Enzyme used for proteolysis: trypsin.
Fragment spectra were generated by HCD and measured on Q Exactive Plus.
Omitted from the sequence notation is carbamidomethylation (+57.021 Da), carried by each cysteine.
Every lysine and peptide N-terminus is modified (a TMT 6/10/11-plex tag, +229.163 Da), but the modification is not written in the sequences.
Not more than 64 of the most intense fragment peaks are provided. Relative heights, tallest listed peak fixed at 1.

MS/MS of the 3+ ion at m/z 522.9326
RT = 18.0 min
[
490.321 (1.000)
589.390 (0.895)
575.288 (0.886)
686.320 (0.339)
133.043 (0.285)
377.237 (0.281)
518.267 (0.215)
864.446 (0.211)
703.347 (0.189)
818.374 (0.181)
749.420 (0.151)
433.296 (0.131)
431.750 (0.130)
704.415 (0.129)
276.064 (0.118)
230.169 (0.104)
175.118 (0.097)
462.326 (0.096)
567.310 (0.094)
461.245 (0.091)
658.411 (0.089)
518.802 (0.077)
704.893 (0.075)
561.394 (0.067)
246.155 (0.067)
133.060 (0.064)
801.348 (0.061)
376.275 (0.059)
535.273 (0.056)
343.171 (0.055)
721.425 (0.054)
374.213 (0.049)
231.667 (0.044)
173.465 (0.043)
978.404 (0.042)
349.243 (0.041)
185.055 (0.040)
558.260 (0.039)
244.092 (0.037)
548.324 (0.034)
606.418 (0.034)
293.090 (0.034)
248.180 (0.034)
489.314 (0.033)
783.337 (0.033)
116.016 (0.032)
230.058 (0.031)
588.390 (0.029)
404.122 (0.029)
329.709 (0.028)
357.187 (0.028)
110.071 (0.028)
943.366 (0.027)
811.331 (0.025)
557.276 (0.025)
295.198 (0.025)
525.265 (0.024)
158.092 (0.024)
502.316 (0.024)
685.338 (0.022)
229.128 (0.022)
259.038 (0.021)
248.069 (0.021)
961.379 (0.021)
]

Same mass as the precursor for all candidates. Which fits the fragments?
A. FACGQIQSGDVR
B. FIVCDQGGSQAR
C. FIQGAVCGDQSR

FIVCDQGGSQAR, choice B. A count of matched b and y ions gives 2 for A, 14 for B and 3 for C.

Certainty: 0.99
Annotated peaks: {"immonium C(cam)": 133.043, "y1-NH3": 158.092, "y1": 175.118, "y2-NH3": 229.128, "cleaved tag": 230.169, "internal DQ": 244.092, "y2": 246.155, "internal CD-CO": 248.069, "internal CD": 276.064, "y7-H2O++": 343.171, "a1": 349.243, "y3-NH3": 357.187, "y3": 374.213, "b1": 377.237, "internal CDQ": 404.122, "y4": 461.245, "a2": 462.326, "b2": 490.321, "y5": 518.267, "y6-H2O": 557.276, "y6-NH3": 558.260, "a3": 561.394, "y6": 575.288, "b3": 589.390, "y7-H2O": 685.338, "y7-NH3": 686.320, "y7": 703.347, "a4": 721.425, "b4": 749.420, "y8-NH3": 801.348, "y8": 818.374, "b5": 864.446, "y9-NH3": 961.379, "y9": 978.404}